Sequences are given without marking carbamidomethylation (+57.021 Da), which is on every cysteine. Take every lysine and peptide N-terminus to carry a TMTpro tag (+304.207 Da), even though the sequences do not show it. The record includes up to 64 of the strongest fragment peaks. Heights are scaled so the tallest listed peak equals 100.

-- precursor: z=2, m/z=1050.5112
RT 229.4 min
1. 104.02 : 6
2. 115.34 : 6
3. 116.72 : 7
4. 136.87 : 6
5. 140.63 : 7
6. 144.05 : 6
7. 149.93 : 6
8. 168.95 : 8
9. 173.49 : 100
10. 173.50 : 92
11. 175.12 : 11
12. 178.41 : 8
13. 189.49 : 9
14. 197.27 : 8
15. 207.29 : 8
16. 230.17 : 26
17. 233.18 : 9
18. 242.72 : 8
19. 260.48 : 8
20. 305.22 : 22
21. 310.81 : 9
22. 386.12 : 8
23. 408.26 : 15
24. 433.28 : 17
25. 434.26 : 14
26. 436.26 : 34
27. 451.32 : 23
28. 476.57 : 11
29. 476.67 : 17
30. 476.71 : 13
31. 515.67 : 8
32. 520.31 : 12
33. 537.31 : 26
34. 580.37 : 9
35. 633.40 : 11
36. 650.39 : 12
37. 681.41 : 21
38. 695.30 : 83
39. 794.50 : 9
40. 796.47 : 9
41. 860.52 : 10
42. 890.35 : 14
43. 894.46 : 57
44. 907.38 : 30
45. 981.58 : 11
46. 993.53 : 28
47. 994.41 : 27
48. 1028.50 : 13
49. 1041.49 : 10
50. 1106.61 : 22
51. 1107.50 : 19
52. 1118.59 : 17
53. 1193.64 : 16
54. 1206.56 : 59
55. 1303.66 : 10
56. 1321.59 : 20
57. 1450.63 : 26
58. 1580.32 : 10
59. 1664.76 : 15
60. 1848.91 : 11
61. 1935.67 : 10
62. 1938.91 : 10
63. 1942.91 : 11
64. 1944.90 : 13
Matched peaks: [(175.12, "y1"), (305.22, "whole tag"), (408.26, "a1"), (436.26, "b1"), (537.31, "b2"), (650.39, "b3"), (695.30, "y5"), (890.35, "y7-NH3"), (894.46, "b5"), (907.38, "y7"), (993.53, "b6"), (994.41, "y8"), (1041.49, "precursor-H2O^2"), (1106.61, "b7"), (1107.50, "y9"), (1193.64, "b8"), (1206.56, "y10"), (1321.59, "y11"), (1450.63, "y12"), (1664.76, "y14")]
Rank 1: MTIEDVLSPDTCVCR
How sure: firm
Modified residues: only the fixed ones | Elemental formula: C80[13C]7H147N21[15N]2O30S3 | Mass error: +2.7 ppm | Share of listed intensity explained: 46% | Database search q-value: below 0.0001 | Source protein: G-patch domain and KOW motifs-containing protein (Gpkow, Q56A08) | Residues: 393-407 | Measured neutral mass: 2099.008 Da

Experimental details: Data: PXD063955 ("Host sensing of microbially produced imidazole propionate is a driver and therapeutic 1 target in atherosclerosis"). Derived from Mus musculus. The digesting enzyme was trypsin. Instrument = Orbitrap Fusion; fragmentation = HCD.